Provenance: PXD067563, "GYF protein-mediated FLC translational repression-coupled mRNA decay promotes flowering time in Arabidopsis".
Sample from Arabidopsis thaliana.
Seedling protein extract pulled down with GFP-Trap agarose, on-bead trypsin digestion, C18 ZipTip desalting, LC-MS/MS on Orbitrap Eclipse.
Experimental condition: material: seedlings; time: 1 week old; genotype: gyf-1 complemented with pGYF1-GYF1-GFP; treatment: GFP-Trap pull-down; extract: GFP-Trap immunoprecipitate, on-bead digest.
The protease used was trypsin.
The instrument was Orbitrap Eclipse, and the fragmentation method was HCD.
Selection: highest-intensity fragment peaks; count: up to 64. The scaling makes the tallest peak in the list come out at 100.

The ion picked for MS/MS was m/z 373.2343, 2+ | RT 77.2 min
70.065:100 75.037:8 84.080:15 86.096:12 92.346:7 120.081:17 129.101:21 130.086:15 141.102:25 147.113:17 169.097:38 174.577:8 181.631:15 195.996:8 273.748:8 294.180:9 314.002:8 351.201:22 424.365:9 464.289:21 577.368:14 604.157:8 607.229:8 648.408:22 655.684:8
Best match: APLLGFK, probability 99%
Modified residues: none; Chemical formula: C37H60N8O8; Bonds covered: 5 of 6; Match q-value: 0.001; Residues whose order the peaks leave open: A1-P2
Explained peaks:
  147.11 y1 +K
  294.18 y2 +F
  351.20 y3 +G
  464.29 y4 +L
  577.37 y5 +L
  169.10 b2 +AP
  129.10 y1-H2O
  130.09 y1-NH3
  141.10 a2
  70.07 Imm-P
  84.08 Imm-K-NH3
  86.10 Imm-L/I
  120.08 Imm-F